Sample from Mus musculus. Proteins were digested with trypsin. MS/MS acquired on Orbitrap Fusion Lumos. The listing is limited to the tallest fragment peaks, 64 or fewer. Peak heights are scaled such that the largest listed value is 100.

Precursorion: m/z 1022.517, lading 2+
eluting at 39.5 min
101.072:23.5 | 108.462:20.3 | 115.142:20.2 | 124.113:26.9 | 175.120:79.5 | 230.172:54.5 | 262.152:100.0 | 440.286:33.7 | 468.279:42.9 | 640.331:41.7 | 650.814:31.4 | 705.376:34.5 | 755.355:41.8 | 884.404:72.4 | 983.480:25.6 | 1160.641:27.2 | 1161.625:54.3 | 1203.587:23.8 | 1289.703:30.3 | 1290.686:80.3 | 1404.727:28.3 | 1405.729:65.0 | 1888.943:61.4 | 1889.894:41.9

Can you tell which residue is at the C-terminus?
The residue is arginine (R).

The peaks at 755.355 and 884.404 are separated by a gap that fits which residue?
The residue matching the gap of 129.049 is glutamate (E), residue mass 129.043.

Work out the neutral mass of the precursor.
2043.019 Da, from (m/z − 1.00728) × 2.

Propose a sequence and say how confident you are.
[+304.2071]-YGDDEVTNTLQLESR (very strong)

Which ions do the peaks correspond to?
101.07 -> immonium Q, 175.12 -> y1, 262.15 -> y2, 440.29 -> a1, 468.28 -> b1, 640.33 -> b3, 755.36 -> b4, 884.40 -> b5, 983.48 -> b6, 1160.64 -> y10, 1289.70 -> y11, 1404.73 -> y12

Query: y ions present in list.
y1, y2, y10, y11 and y12.

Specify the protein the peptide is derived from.
Rhotekin (Rtkn, Q8C6B2), residues 387 to 401.

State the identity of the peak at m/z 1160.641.
mz=1160.641; ion=y10; description=the last 10 residues (VTNTLQLESR), charge 1+